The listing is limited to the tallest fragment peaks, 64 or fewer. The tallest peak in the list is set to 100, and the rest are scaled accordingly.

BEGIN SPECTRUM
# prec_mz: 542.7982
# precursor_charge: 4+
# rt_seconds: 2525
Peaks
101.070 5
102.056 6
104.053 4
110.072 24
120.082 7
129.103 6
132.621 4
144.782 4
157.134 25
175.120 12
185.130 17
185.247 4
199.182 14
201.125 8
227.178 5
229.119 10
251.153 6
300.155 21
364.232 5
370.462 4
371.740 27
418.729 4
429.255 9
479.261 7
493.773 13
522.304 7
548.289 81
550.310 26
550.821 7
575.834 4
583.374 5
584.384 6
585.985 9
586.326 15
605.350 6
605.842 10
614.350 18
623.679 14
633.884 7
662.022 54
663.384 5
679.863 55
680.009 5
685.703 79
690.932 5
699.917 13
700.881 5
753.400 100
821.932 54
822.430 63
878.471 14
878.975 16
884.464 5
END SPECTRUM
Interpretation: IADLLHFMQLEDAAGRLVR [0.99]
Mods: none | Calculated mass: 2167.1572 Da | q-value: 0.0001 | Observed mass: 2167.164 Da
Fragment matches: 753.400 (y13 2+) | 548.289 (y14 3+) | 685.703 (y18 3+) | 822.430 (y14 2+ M+1) | 679.863 (y12 2+) | 662.022 (y17 3+) | 821.932 (y14 2+) | 371.740 (y7 2+) | 550.310 (y10 2+) | 157.134 (a2) | 110.072 (imm. H) | 300.155 (b3) | 614.350 (y11 2+) | 185.130 (b2) | 878.975 (y15 2+ M+1) | 623.679 (y16 3+) | 199.182 (internal LL-CO) | 878.471 (y15 2+) | 493.773 (y9 2+) | 175.120 (y1) | 229.119 (internal DL) | 429.255 (y8 2+) | 585.985 (y15 3+) | 201.125 (internal DL-CO) | 479.261 (internal DLLH) | 120.082 (imm. F) | 251.153 (internal LH) | 605.350 (y11-H2O 2+) | 102.056 (imm. E) | 227.178 (internal LL) | 583.374 (y5-NH3) | 663.384 (b6) | 101.070 (imm. Q) | 104.053 (imm. M)

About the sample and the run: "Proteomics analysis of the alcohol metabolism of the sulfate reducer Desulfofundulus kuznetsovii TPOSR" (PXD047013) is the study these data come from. The sample material stems from Desulfofundulus sp. TPOSR. Peptides were generated by digestion with trypsin. Run on Orbitrap Exploris 480, fragmented with HCD.